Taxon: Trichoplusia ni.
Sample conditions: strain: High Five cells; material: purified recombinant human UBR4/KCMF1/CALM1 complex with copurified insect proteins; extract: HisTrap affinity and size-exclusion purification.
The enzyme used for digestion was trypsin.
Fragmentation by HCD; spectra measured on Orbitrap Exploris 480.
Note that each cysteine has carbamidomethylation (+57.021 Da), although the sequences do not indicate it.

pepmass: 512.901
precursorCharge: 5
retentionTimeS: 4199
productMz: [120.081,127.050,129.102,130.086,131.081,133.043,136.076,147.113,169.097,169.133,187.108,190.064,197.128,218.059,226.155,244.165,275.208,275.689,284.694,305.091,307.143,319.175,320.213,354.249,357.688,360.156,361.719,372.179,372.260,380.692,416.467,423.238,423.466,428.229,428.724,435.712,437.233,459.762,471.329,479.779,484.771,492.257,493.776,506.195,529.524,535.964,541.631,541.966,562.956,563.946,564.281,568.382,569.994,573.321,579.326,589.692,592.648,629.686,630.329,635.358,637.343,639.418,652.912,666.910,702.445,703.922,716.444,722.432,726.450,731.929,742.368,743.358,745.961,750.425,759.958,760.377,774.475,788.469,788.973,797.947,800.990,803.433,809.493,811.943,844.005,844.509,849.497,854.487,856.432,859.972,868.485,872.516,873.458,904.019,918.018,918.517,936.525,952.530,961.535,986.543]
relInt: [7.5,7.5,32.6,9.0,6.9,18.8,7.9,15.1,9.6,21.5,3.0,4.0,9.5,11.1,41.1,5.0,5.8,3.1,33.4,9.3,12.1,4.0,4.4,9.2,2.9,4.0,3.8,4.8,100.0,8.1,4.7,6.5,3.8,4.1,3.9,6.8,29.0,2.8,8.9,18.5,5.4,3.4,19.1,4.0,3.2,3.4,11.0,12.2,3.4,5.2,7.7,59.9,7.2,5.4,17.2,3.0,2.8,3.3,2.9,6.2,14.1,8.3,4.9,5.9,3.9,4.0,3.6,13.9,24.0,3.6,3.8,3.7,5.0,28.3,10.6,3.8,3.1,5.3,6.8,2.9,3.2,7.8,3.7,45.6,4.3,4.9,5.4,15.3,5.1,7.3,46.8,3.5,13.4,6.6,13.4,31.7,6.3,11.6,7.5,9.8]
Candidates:
- CGSVTVRLIPAPRGTGIVSAPVPKK, 0.98
Mods: only the fixed ones
Calculated monoisotopic mass: 2559.4683 Da
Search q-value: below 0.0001
Species: Trichoplusia ni
Observed mass: 2559.469 Da
Residues whose order the peaks leave open: C1-G2, V4-R7, P10-A11, P12-G16
Ions assigned: 129.102 = y1-H2O; 130.086 = y1-NH3; 133.043 = a1; 147.113 = y1; 169.097 = PA internal; 169.133 = PV-CO internal; 187.108 = SV internal; 190.064 = a2; 197.128 = PV internal; 218.059 = b2; 226.155 = PK internal; 275.208 = y2; 284.694 = y5++; 305.091 = b3; 320.213 = y6++; 354.249 = y3-H2O; 372.179 = b7-NH3++; 372.260 = y3; 380.692 = b7++; 428.229 = b8-H2O++; 428.724 = b8-NH3++; 437.233 = b8++; 471.329 = y4; 484.771 = b9-H2O++; 493.776 = b9++; 541.631 = b16+++; 541.966 = b16+++ iso1; 568.382 = y5; 579.326 = b17+++; 639.418 = y6; 703.922 = y14++; 726.450 = y7; 742.368 = b7-H2O; 760.377 = b7; 803.433 = b16-NH3++; 811.943 = b16++; 844.509 = y17++; 856.432 = b8-NH3; 859.972 = b17-NH3++; 868.485 = b17++; 873.458 = b8; 918.018 = b18++; 952.530 = b19-H2O++; 961.535 = b19++; 986.543 = b9